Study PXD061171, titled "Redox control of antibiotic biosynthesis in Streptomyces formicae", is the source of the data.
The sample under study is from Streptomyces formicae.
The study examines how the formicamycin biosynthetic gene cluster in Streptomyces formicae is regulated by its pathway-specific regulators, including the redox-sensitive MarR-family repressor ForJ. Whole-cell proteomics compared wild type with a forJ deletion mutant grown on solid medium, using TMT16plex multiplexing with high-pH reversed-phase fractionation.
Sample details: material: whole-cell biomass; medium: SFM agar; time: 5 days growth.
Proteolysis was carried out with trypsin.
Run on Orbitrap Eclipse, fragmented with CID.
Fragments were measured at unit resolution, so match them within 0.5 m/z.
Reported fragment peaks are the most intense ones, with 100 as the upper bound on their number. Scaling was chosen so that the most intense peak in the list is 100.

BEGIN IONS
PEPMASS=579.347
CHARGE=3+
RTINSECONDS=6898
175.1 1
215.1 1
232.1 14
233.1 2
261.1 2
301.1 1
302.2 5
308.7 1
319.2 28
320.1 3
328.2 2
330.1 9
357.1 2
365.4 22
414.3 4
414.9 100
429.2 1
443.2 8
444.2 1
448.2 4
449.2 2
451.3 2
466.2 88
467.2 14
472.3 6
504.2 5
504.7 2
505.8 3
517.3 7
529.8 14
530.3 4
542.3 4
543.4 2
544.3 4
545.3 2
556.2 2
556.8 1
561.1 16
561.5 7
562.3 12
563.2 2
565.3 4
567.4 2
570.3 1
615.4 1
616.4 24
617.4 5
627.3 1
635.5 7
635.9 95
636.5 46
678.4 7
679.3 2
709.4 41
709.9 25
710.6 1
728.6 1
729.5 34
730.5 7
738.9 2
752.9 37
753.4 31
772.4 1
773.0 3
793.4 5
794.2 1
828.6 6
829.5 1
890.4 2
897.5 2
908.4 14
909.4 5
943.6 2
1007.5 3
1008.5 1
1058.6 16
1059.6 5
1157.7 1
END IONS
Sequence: [TMTpro]-LVVLVDDVLFSGR (very high, 99%)
Calculated monoisotopic mass: 1735.0205 Da | Intensity explained: 74% | From protein: Bifunctional protein PyrR (pyrR, A0ABY3WMX6) | Protein positions: 103-115 | Species: Streptomyces formicae | Measured neutral mass: 1735.019 Da | Order not shown by the fragments: L1-V2, G12-R13
What each peak is: 232.1 = y2 | 302.2 = y3-NH3 | 319.2 = y3 | 365.4 = b4++ | 414.9 = b5++ | 448.2 = y4-H2O | 466.2 = y4 | 467.2 = y4 13C | 472.3 = b6++ | 504.2 = y9++ | 517.3 = b2 | 529.8 = b7++ | 561.1 = y10++ | 616.4 = b3 | 617.4 = b3 13C | 635.9 = b9++ | 678.4 = y6 | 679.3 = y6 13C | 709.4 = b10++ | 729.5 = b4 | 730.5 = b4 13C | 752.9 = b11++ | 793.4 = y7 | 794.2 = y7 13C | 828.6 = b5 | 829.5 = b5 13C | 908.4 = y8 | 909.4 = y8 13C | 943.6 = b6 | 1007.5 = y9 | 1008.5 = y9 13C | 1058.6 = b7 | 1059.6 = b7 13C | 1157.7 = b8